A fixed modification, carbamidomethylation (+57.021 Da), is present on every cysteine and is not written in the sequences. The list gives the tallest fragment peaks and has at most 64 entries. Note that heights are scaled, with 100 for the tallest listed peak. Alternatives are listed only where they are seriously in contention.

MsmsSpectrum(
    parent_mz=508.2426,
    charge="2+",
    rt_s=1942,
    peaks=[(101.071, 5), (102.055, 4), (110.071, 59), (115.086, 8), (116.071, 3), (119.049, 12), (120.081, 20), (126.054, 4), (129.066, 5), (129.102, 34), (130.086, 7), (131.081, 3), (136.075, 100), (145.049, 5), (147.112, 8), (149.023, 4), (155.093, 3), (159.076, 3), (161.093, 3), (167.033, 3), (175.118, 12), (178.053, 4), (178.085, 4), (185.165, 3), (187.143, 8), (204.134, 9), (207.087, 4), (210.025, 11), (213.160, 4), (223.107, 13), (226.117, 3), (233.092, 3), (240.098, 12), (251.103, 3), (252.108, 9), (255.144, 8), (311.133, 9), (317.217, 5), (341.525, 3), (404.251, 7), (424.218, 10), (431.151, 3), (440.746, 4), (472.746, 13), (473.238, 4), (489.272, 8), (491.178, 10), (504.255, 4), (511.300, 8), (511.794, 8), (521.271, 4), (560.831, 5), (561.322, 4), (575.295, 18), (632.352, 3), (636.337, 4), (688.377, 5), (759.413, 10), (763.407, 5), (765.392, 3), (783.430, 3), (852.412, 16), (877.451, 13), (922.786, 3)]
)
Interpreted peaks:
102.055 → imm E
129.102 → y1-H2O
130.086 → y1-NH3
136.075 → imm Y
147.112 → y1
204.134 → y2
223.107 → a2
233.092 → b2-H2O
251.103 → b2
317.217 → y3
404.251 → y4
636.337 → y6
852.412 → y8
Best hit: YSETMSLGK
Est. probability: 99%
Lower-ranked matches: none close
Mods: none; Formula: C43H70N10O16S; Precursor mass error: +1.4 ppm; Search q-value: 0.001; Observed mass: 1014.471 Da

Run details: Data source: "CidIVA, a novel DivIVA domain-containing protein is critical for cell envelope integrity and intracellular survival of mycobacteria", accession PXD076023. The sample: organism: Mycobacterium smegmatis; material: cell lysate immunoprecipitate; treatment: anti-FLAG pull-down; time: 12 h growth. The enzyme used for digestion was trypsin. Instrument: orbitrap, HCD.